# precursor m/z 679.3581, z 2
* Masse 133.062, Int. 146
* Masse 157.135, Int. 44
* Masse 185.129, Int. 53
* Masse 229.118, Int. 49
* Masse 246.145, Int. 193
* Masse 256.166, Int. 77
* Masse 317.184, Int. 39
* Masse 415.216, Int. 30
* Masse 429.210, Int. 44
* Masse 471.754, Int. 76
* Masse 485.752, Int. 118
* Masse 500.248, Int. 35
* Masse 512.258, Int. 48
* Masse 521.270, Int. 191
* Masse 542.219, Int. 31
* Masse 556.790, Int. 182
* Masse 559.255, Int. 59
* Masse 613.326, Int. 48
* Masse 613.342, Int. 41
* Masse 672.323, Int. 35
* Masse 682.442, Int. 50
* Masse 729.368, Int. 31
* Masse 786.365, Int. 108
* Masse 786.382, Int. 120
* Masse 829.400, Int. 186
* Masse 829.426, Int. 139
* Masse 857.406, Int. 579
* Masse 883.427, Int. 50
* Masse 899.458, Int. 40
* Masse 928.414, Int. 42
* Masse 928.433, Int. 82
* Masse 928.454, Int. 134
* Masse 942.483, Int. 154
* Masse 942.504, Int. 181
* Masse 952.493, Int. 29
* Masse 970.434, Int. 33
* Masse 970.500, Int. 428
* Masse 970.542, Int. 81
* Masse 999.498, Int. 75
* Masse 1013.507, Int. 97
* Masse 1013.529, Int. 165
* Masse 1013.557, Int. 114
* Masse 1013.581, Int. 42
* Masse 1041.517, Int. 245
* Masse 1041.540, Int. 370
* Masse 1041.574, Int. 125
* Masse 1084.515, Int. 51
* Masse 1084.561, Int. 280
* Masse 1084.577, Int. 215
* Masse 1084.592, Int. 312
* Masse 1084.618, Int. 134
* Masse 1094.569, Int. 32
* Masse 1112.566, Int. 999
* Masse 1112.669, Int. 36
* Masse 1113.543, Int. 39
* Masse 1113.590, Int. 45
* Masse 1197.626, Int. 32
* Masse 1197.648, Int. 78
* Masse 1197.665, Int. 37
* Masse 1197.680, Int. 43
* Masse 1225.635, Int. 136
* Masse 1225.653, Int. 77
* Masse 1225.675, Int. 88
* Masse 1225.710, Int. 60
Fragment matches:
| m/z | ion |
|---|---|
| 133.062 | y1 |
| 157.135 | internal AI-CO |
| 185.129 | internal AI |
| 229.118 | y2-NH3 |
| 246.145 | y2 |
| 256.166 | internal AIA |
| 317.184 | y3 |
| 429.210 | b9^2 |
| 485.752 | b10^2 |
| 512.258 | b11-H2O^2 |
| 521.270 | b11^2 |
| 542.219 | b5-NH3 |
| 556.790 | b12^2 |
| 559.255 | b5 |
| 613.326 | b13^2 |
| 672.323 | b6 |
| 786.382 | b8 |
| 857.406 | b9 |
| 942.504 | a10 |
| 952.493 | b10-H2O |
| 970.500 | b10 |
| 1041.540 | b11 |
| 1084.577 | a12 |
| 1094.569 | b12-H2O |
| 1112.566 | b12 |
| 1197.665 | a13 |
| 1225.653 | b13 |
Call: ASEDRLGGAIAAIN
How sure: 99%
Monoisotopic mass: 1356.6997 Da | Backbone bonds with an ion: 8 of 13 | Precursor neutral mass: 1356.702 Da

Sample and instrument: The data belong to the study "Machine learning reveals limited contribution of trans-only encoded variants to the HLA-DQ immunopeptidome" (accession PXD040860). Taxonomy: Homo sapiens. The sample: run type: fraction series; strain: IHW09090; material: HLA-homozygous B lymphoblastoid cells; medium: RPMI with 15% fetal bovine serum and sodium pyruvate; extract: HLA-DQ-bound peptides (SPVL3 antibody affinity eluate); fraction: RP-HPLC fraction 20. Proteolytic digestion was not part of the sample preparation. Recorded on TripleTOF 5600.